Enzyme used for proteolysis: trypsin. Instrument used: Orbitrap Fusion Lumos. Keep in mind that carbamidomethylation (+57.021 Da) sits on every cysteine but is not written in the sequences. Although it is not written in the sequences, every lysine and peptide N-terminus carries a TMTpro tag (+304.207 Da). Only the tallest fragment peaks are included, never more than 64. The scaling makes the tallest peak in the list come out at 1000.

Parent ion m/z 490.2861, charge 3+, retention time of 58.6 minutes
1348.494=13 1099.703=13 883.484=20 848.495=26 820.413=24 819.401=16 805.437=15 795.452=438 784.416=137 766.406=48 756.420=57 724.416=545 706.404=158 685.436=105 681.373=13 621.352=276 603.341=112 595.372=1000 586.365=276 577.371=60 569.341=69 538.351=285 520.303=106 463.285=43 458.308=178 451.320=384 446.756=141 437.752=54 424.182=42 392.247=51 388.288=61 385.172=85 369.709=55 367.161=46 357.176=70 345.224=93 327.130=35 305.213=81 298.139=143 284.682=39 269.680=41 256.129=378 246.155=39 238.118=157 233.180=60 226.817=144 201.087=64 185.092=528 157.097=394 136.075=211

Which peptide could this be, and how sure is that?
SAGTYVQIVAR, probability 0.99

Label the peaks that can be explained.
621.352 is b(4), 586.365 is y(5), 136.075 is imm(Y), 458.308 is y(4), 784.416 is b(5), 603.341 is b(4)-H2O, 520.303 is b(3), 685.436 is y(6), 345.224 is y(3), 305.213 is intact tag, 569.341 is y(5)-NH3, 756.420 is a(5), 392.247 is b(1), 766.406 is b(5)-H2O, 463.285 is b(2), 246.155 is y(2), 848.495 is y(7), 883.484 is b(6)

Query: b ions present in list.
b1, b2, b3, b4, b5 and b6.

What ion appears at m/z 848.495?
Ion: y(7). m/z: 848.495. Corresponds to the last 7 residues (YVQIVAR), charge 1+.

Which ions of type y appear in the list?
y2, y3, y4, y5, y6 and y7.

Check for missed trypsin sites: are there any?
The peptide contains none.